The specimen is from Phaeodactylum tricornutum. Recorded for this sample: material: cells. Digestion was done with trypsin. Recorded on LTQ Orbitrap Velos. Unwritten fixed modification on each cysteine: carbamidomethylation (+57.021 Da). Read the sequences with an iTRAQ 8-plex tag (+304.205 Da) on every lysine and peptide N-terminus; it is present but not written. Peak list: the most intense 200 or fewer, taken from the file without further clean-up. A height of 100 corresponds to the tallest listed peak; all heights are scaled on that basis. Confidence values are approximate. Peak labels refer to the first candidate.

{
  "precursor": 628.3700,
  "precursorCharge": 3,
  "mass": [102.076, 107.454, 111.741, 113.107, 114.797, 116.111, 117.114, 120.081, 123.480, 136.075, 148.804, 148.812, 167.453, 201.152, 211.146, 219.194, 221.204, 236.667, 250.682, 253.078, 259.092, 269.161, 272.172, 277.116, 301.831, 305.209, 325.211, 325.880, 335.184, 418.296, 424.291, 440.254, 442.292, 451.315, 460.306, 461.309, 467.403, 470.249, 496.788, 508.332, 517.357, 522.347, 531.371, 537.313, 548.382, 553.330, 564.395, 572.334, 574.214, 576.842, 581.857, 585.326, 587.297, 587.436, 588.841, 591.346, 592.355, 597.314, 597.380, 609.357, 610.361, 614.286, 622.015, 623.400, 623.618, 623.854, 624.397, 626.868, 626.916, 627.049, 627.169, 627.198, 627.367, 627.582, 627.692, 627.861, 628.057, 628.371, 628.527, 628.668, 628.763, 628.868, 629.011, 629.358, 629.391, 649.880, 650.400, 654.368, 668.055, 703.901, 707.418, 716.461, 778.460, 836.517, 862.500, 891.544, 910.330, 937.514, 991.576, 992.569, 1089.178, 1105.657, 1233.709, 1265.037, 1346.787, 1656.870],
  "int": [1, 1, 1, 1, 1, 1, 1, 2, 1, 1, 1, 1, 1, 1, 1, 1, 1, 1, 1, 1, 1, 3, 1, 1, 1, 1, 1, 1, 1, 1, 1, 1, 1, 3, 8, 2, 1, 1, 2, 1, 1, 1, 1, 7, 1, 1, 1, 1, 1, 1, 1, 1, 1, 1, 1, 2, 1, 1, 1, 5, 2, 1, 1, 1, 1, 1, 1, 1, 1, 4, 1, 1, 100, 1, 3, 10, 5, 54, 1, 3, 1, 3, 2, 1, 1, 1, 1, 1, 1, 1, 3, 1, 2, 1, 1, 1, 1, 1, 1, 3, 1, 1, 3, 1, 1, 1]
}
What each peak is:
113.11	tag reporter
116.11	tag reporter
117.11	tag reporter
269.16	y5++
272.17	y2
418.30	b1
440.25	y4
531.37	b2
537.31	y5
628.37	prec+++
650.40	y6
707.42	y7
716.46	b4
778.46	y8
891.54	y9
992.57	b6
1105.66	b7
1233.71	b9
1346.79	b10
Proposed peptide: LLGQFELAGIPPAPR, probability 0.99
Calculated mass: 1882.0983 Da | Precursor mass error: -5.4 ppm | From protein: Heat shock protein 70 (PTTT1_LOCUS41370, A0A8J9TUV8) | Location: 86-100 | Taxon: Phaeodactylum tricornutum | Stretches of unproven order: G3-Q4, F5-E6, P12-A13, P14-R15